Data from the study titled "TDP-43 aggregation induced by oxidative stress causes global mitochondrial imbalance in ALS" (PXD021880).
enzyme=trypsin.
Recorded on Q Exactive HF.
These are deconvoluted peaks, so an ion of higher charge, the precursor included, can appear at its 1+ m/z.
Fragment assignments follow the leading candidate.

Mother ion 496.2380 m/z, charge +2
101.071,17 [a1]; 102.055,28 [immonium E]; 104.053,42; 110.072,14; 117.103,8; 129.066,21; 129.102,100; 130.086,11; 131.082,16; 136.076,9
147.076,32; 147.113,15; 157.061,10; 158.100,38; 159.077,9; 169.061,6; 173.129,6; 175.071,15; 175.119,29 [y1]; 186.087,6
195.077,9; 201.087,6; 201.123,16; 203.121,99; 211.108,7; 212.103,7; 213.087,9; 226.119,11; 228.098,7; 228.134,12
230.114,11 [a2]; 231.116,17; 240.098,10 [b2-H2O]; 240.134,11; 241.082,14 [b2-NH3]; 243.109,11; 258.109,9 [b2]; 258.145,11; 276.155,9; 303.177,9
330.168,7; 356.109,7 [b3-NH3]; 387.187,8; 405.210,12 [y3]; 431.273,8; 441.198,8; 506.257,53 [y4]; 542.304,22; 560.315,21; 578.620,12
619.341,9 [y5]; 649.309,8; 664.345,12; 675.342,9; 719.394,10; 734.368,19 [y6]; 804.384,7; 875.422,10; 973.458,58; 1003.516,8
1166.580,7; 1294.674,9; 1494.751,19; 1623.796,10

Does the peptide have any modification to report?
No, none to report.

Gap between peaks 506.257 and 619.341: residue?
Delta = 113.084; match: leucine or isoleucine (L/I) (residue mass 113.084).

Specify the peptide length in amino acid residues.
8 amino acid residues.

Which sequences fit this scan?
QEDITTER [near certain]

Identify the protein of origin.
pre-rRNA 2'-O-ribose RNA methyltransferase FTSJ3 (Ftsj3, Q9DBE9), residues 90 to 97.